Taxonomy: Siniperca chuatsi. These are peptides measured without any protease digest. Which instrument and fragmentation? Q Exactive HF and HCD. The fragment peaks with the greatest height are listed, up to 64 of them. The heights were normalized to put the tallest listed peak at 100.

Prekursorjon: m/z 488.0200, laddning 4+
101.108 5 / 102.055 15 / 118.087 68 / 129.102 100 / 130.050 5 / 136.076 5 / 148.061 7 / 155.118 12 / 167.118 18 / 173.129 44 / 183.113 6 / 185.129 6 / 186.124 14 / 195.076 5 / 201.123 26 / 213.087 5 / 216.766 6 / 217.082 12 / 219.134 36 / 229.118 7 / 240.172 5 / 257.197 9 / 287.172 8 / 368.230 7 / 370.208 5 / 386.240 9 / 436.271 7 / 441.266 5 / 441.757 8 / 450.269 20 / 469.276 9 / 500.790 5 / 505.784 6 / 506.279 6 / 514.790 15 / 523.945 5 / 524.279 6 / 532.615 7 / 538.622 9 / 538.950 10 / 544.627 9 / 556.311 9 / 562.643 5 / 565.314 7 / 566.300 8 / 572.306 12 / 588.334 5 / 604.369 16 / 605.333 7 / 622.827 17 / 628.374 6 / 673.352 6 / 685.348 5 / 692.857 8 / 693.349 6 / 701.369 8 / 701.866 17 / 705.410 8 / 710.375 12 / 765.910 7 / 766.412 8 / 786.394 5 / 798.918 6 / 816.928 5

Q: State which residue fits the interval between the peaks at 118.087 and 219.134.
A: Gap 101.047: threonine (T), residue mass 101.048.

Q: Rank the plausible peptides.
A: KKEGGKATVETDTGKTVTV
Reliability: 0.99

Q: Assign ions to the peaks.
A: 101.108 a1, 102.055 imm E, 118.087 y1, 129.102 b2^2+, 186.124 GK internal, 201.123 y2-18, 217.082 TD internal, 219.134 y2, 229.118 VE internal, 240.172 b2-17, 257.197 b2, 287.172 TGK internal, 368.230 b3-18, 386.240 b3, 441.266 b9-18^2+, 441.757 b9-17^2+, 450.269 b9^2+, 505.784 b10-18^2+, 506.279 b10-17^2+, 514.790 b10^2+, 544.627 b16^3+, 556.311 b11-18^2+, 565.314 b11^2+, 566.300 y11-18^2+, 604.369 y6, 622.827 b12^2+, 628.374 b6, 673.352 b13^2+, 692.857 b14-18^2+, 693.349 b14-17^2+, 701.866 b14^2+, 705.410 y7, 765.910 b15^2+, 766.412 b15^2+ isotope

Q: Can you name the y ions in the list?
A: y1, y2, y6 and y7.